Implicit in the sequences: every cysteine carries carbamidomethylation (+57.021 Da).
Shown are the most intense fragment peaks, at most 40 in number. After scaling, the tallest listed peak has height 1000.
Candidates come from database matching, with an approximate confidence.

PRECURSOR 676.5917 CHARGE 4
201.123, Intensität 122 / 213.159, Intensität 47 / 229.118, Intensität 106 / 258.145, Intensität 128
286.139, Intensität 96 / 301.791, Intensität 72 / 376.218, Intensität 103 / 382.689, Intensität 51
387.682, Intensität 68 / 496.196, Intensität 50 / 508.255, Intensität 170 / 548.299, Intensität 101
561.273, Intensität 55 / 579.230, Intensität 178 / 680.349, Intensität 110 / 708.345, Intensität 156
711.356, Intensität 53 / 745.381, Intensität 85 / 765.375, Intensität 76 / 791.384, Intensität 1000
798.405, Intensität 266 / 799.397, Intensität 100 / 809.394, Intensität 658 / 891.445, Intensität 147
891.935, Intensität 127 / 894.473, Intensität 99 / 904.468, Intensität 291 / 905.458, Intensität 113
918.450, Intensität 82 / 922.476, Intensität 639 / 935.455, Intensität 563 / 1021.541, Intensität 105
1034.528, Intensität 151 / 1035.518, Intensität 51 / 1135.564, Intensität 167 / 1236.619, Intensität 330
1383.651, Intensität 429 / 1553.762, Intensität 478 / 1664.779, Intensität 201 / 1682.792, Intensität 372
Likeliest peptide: VIHD[-18.0106]NFTIVEGLM[+15.9949]TTVHSYTATQK
Assignment confidence: probable, 85%
Modifications: dehydration on D4 and oxidation on M13
Error: +0.1 ppm
Cleavages seen: 16 of 23
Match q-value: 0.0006
Protein match: Glyceraldehyde-3-phosphate dehydrogenase (GPD, Q8WZN0)
Position in protein: 162-185
Interpreted peaks:
ion	m/z
internal TV	201.123
b2	213.159
internal VE	229.118
y2-NH3	258.145
internal VEG	286.139
y3	376.218
internal HD[-18.0106]NF	496.196
y5	548.299
b5	561.273
a6	680.349
b6	708.345
y6	711.356
b7-H2O	791.384
y7	798.405
b7	809.394
y16^2	891.445
b8-H2O	904.468
b8-NH3	905.458
b8	922.476
y8	935.455
b9	1021.541
y9	1034.528
y10	1135.564
y11	1236.619
y12	1383.651
y14	1553.762
y15-H2O	1664.779
y15	1682.792

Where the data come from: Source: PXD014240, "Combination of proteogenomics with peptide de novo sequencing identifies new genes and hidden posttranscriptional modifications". The sample was sourced from Sordaria macrospora. The sample: strain: R19027 (wild type); genotype: wild type; genome: PRJNA391581; material: mycelium; time: 7 days; medium: BMM liquid medium; method: trypsin digestion, pH 8. The protease here was trypsin.